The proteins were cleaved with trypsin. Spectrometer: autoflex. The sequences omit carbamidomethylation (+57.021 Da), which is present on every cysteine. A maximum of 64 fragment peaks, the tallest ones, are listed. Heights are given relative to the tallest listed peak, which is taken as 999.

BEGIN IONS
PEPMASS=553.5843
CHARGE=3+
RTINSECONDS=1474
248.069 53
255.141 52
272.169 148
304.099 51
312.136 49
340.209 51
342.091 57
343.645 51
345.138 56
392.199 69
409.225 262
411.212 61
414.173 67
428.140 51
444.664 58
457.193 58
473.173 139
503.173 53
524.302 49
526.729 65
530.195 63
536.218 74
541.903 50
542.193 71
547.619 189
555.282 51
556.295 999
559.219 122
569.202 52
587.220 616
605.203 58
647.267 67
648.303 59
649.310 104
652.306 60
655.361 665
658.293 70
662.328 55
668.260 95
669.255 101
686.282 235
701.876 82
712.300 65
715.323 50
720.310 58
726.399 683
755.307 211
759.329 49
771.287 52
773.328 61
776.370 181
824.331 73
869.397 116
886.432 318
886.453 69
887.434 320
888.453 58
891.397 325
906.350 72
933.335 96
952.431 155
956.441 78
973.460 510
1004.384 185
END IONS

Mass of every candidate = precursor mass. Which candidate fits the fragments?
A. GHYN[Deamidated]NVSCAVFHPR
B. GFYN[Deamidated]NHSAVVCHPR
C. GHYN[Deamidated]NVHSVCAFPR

Best fit: A
Ion matches (b and y): 13 for A, 2 for B and 6 for C.

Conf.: good
Peak assignments:
y4+ 556.30
y6+ 726.40
y5+ 655.36
b5+ 587.22
y8+ 973.46
y7+ isotope 887.43
y7+ 886.43
y3+ 409.23
b6+ 686.28
b7-H2O+ 755.31
b9+ 1004.38
y2+ 272.17
b4+ 473.17
a5+ 559.22
y7-NH3+ 869.40
b6-NH3+ 669.26
b8+ 933.34
y8-NH3+ 956.44
a6+ 658.29
y3-NH3+ 392.20
int(HYN[Deamidated]N) 530.20
int(SC) 248.07
b5-H2O+ 569.20
y2-NH3+ 255.14
b6++ 343.65